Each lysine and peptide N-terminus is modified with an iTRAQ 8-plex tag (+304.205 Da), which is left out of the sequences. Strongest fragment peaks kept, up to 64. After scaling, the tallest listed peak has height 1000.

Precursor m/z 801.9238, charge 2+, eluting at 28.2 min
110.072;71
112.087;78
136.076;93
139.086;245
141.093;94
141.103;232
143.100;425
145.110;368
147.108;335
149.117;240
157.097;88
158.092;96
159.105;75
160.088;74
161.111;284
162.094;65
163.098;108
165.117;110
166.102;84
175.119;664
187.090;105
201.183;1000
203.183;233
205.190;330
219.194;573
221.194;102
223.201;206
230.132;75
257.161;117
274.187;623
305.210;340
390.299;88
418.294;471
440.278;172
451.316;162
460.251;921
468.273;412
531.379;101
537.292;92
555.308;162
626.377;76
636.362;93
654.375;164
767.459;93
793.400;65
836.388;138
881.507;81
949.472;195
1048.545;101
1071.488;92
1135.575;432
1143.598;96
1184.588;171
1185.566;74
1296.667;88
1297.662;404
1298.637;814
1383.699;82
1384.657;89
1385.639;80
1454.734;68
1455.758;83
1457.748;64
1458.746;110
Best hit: YSVINFDGEVR (confident)
Modified residues: only the fixed ones; Chemical formula: C65[13C]7H111N18[15N]O22; Calculated mass: 1601.8356 Da; Intensity explained: 35%; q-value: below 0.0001; Taxon: Acanthochromis polyacanthus; Measured neutral mass: 1601.833 Da
Peaks accounted for:
ion	m/z
y1	175.119
y2	274.187
y4	460.251
y7	836.388
y8	949.472
y9	1048.545
y10	1135.575
b1	468.273
b2	555.308
b3	654.375
b4	767.459
b5	881.507
b7	1143.598
y1-NH3	158.092
y2-NH3	257.161
b2-H2O	537.292
b3-H2O	636.362
a1	440.278
a3	626.377
imm R-NH3	112.087
imm Y	136.076

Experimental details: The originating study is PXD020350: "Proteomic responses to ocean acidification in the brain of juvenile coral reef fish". Organism of origin: Acanthochromis polyacanthus. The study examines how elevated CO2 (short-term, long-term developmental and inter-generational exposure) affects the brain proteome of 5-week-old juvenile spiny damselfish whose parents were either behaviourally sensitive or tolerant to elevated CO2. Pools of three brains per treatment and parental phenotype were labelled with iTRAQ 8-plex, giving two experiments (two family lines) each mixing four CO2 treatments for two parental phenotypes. Sample conditions: material: whole brain; time: juvenile, 5 weeks old; extract: protein, tryptic peptides, SCX fractionated; mixed channels: control and elevated CO2 (short-term, long-term, inter-generational) for sensitive and tolerant parental phenotypes. The protease here was trypsin. Source instrument: Q Exactive HF.